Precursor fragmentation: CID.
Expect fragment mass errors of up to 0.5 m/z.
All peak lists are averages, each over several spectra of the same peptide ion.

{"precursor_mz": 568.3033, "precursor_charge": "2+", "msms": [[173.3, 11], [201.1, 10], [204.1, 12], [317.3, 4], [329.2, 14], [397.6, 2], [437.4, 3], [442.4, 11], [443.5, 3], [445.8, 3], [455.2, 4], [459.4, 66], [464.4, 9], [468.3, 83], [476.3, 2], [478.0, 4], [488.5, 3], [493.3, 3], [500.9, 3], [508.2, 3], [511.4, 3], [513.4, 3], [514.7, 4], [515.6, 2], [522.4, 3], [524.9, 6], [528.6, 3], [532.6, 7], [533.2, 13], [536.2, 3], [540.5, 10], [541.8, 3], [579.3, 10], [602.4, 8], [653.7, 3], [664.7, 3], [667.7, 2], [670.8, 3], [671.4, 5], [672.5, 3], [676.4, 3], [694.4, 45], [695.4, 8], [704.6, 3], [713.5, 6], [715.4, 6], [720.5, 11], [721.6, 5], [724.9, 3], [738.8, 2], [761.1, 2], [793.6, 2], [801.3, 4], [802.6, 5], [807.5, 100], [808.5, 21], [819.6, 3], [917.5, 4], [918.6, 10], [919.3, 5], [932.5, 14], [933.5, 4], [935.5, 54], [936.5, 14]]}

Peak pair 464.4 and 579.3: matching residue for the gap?
The match is aspartate (D): gap 114.9, residue mass 115.0.

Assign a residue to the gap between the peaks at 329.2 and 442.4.
The gap is 113.2, which matches leucine or isoleucine (L/I), residue mass 113.1.

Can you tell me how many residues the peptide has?
10 amino acid residues.

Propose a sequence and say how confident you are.
SLQLDDFLGK
Estimated probability: 99%
Runners-up: none found

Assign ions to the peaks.
201.1  b2
204.1  y2
317.3  y3
329.2  b3
442.4  b4
443.5  b4+i
459.4  y8-H2O^2
464.4  y4
468.3  y8^2
579.3  y5
676.4  y6-H2O
694.4  y6
695.4  y6+i
801.3  b7-H2O
807.5  y7
808.5  y7+i
917.5  y8-H2O
932.5  b8
933.5  b8+i
935.5  y8
936.5  y8+i

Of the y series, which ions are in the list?
y2, y3, y4, y5, y6, y7 and y8.

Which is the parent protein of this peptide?
Uncharacterized membrane protein C569.06 (SPCC569.06, Q9Y7S5), residues 457 to 466.